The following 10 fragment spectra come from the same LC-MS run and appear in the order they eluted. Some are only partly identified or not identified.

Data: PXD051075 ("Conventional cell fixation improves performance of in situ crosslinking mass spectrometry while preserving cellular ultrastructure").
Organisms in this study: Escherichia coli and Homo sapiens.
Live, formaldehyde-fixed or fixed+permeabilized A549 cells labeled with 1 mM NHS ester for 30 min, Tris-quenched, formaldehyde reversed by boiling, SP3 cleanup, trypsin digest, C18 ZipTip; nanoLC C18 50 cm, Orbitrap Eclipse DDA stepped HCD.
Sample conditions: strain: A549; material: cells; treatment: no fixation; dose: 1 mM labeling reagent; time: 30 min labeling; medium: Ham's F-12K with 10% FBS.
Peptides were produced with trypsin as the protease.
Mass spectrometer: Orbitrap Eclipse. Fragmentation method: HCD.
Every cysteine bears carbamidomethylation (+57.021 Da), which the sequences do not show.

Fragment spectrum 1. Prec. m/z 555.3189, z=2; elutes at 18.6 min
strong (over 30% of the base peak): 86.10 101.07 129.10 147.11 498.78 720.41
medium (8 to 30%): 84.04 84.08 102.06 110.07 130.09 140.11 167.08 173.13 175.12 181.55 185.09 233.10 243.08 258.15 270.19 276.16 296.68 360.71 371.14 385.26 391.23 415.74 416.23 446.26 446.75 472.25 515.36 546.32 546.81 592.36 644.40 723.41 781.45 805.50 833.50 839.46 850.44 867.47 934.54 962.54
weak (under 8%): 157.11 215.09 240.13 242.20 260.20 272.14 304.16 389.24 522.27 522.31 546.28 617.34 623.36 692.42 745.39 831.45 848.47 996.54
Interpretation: ISQHEAK[Propionyl]IK
Certainty: good, 90%
Runners-up: none in contention
Matched peaks:
imm(E-H2O) 84.04
imm(K-NH3) 84.08
imm(L/I) 86.10
imm(Q) 101.07
imm(E) 102.06
imm(H) 110.07
y1-H2O 129.10
y1-NH3 130.09
y1 147.11
a2 173.13
y2 260.20
y6^2 391.23
y7-H2O^2 446.26
y7-NH3^2 446.75
y8^2 498.78
y4 515.36
int(HEAK[Propionyl]) 522.27
precursor-H2O^2 546.32
precursor-H2O^2 13C 546.81
y5 644.40
y6 781.45
b7 850.44
y8 996.54

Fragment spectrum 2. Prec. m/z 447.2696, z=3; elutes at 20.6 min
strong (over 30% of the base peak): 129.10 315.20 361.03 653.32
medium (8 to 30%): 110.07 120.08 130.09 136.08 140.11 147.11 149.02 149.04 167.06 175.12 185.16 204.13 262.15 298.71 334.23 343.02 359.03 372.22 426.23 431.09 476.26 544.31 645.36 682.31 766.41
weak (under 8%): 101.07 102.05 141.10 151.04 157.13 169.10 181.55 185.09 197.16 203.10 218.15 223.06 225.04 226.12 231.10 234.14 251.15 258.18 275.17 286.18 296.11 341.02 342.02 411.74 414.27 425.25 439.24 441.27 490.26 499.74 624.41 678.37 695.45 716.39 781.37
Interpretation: K[Propionyl]TKPLATTQPAK
Certainty: good, 85%
Runners-up: none in contention
Matched peaks:
imm(Q) 101.07
y1-H2O 129.10
y1-NH3 130.09
y1 147.11
a1 157.13
y2 218.15
a2 258.18
b2 286.18
y3 315.20
b3 414.27
y4-H2O 425.25
y4-NH3 426.23
precursor-H2O^3 441.27
y5 544.31
b5 624.41
y6 645.36
b6 695.45
y7 716.39

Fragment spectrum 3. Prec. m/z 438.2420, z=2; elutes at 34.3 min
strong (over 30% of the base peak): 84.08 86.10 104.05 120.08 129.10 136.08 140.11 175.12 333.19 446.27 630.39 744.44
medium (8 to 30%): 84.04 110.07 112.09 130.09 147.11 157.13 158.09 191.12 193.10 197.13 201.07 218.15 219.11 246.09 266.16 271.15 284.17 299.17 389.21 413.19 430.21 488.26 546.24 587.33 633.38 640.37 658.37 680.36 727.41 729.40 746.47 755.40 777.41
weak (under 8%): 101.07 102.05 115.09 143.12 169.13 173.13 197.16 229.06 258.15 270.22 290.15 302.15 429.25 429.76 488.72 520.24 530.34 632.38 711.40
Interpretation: MNK[Propionyl]LGTR
Certainty: good, 90%
Runners-up: none in contention
Matched peaks:
imm(L/I) 86.10
imm(M) 104.05
imm(R-NH3) 112.09
y1-NH3 158.09
y1 175.12
b2-NH3 229.06
b2 246.09
y3 333.19
b3-NH3 413.19
b3 430.21
y4 446.27
y5 630.39
y6-NH3 727.41
y6 744.44

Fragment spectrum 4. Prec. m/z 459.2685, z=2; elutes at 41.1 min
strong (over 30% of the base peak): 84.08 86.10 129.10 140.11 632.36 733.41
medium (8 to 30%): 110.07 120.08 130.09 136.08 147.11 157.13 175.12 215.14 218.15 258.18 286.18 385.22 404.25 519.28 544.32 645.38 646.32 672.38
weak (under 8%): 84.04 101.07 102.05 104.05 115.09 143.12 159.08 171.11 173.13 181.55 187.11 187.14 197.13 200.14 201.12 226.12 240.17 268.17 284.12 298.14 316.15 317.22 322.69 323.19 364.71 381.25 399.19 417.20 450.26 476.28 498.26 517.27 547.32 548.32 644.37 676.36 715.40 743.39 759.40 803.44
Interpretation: K[Propionyl]TLDSVAK
Certainty: good, 85%
Runners-up: [Propionyl]-KTLDSVAK [speculative, 5%]
Same sequence; the site is what is uncertain.
Matched peaks for the leading candidate:
imm(K-NH3) 84.08
imm(L/I) 86.10
y1-H2O 129.10
y1-NH3 130.09
y1 147.11
a1 157.13
y2-H2O 200.14
y2-NH3 201.12
y2 218.15
a2 258.18
b2-H2O 268.17
b2 286.18
int(LDS-H2O) 298.14
int(LDS) 316.15
y3 317.22
b3-H2O 381.25
y4 404.25
int(TLDS) 417.20
precursor-H2O^2 450.26
y5 519.28
y6 632.36
y7-H2O 715.40
y7 733.41

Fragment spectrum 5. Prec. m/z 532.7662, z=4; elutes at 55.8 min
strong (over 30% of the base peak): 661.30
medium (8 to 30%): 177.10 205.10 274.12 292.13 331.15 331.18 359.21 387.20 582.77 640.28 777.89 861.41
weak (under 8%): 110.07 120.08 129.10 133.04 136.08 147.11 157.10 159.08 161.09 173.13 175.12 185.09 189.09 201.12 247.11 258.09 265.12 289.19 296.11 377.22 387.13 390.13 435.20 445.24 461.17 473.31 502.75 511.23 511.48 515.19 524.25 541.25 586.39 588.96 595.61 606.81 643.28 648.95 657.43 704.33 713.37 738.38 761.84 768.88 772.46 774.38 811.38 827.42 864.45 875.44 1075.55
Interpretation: TSSAQVEGGVHSLHSYEK[Propionyl]R
Certainty: tentative, 40%
Runners-up: none in contention
Matched peaks:
imm(H) 110.07
imm(Y) 136.08
a2 161.09
y1 175.12
b2 189.09
y9^2 606.81
y12^2 713.37
y5 738.38
y13-H2O^2 768.88
y13^2 777.89
y14^2 827.42
y6 875.44
y8 1075.55

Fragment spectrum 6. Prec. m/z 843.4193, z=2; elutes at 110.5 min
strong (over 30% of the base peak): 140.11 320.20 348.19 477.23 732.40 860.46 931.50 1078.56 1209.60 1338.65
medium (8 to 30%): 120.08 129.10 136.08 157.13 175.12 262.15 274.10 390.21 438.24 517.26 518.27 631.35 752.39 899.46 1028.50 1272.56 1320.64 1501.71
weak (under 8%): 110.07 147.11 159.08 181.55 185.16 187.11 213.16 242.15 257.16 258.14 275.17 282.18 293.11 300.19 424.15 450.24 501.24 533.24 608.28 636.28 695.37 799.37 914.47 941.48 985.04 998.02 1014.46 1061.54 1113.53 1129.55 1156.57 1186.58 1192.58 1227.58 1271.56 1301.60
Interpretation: K[Propionyl]YEMFAQTLQQSR
Certainty: good, 90%
Runners-up: none in contention
Matched peaks:
imm(F) 120.08
imm(Y) 136.08
a1 157.13
y1 175.12
int(LQ) 242.15
y2 262.15
int(YE) 293.11
a2 320.20
b2 348.19
y3 390.21
int(YEM) 424.15
b3 477.23
y4-NH3 501.24
y4 518.27
b4 608.28
y5 631.35
y6 732.40
y7 860.46
y8-NH3 914.47
y8 931.50
y9-NH3 1061.54
y9 1078.56
y10-NH3 1192.58
y10 1209.60
y11-H2O 1320.64
y11 1338.65
y12 1501.71

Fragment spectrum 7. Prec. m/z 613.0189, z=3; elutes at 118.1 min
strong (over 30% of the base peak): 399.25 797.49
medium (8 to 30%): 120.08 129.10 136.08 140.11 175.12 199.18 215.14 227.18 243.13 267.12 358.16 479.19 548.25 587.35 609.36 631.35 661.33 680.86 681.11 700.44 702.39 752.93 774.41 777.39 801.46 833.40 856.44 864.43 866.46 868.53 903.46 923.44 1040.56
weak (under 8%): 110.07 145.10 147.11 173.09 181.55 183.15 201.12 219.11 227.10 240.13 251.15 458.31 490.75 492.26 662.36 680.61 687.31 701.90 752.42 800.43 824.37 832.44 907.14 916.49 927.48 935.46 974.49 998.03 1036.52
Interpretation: LEDLKEQLAPLEK[Propionyl]VR
Certainty: good, 90%
Runners-up: none in contention
Matched peaks:
y1 175.12
a2 215.14
b2 243.13
b3 358.16
y6^2 399.25
y3 458.31
y4 587.35
y5 700.44
y6 797.49
b7 856.44
y7 868.53
b9 1040.56

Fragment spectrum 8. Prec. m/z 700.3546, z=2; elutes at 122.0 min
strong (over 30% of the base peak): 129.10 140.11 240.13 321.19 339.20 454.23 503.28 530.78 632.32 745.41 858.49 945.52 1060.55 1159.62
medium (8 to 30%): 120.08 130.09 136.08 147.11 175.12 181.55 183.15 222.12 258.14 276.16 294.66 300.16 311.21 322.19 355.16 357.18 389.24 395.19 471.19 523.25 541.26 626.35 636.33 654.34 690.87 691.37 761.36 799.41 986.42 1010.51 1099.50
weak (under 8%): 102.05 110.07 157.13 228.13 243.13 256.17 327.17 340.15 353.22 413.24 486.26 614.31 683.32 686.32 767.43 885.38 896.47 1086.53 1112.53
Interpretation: EFQESFKNIEK selected as M+1
Certainty: speculative, 20%
Runners-up: TPTMK[Propionyl]PSPSQNR [speculative, 10%]
The evidence is split between these peptides.
Matched peaks for the leading candidate:
a1 102.05
imm(F) 120.08
y1-H2O 129.10
y1-NH3 130.09
y1 147.11
y2-H2O 258.14
y2 276.16
y3 389.24
y4-NH3 486.26
y4 503.28

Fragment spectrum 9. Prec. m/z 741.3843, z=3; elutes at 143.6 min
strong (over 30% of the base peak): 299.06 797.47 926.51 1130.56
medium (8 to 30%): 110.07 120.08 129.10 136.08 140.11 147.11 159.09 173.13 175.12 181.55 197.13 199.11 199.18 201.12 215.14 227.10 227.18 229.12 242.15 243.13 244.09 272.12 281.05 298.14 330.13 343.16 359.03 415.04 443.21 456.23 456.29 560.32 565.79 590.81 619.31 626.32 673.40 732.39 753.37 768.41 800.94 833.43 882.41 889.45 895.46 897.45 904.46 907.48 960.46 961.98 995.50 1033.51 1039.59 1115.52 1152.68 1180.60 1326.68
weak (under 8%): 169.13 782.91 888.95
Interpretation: IIDINYYPVPEACLSNK[Propionyl]R selected as M+1
Certainty: good, 90%
Runners-up: none in contention
Matched peaks:
imm(Y) 136.08
y1 175.12
a2 199.18
b2 227.18
int(PEA) 298.14
int(DIN) 343.16
y4 560.32
y9^2 565.79
y5 673.40
b6 732.39
y6 833.43
b7 895.46
y7 904.46
y8 1033.51
y9 1130.56
y11 1326.68

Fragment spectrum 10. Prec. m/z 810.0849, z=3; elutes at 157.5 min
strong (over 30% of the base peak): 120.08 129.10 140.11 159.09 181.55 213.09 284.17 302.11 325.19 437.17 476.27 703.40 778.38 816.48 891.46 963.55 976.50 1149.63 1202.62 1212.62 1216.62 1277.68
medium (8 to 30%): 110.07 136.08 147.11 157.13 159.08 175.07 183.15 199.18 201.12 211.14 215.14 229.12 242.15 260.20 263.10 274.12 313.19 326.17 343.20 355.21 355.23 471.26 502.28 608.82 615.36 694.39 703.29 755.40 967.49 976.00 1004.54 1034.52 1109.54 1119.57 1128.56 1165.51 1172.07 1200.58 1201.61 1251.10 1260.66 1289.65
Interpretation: K[Propionyl]GLDWVKEEAPDILCLQETK
Certainty: tentative, 40%
Runners-up: none in contention
Matched peaks:
y1-H2O 129.10
y1 147.11
a1 157.13
imm(W) 159.09
b2 242.15
int(PDI) 326.17
b3 355.23
y10^2 608.82
b6 755.40
y6 778.38
y7 891.46
y8 1004.54
y9 1119.57
b10 1212.62
y10 1216.62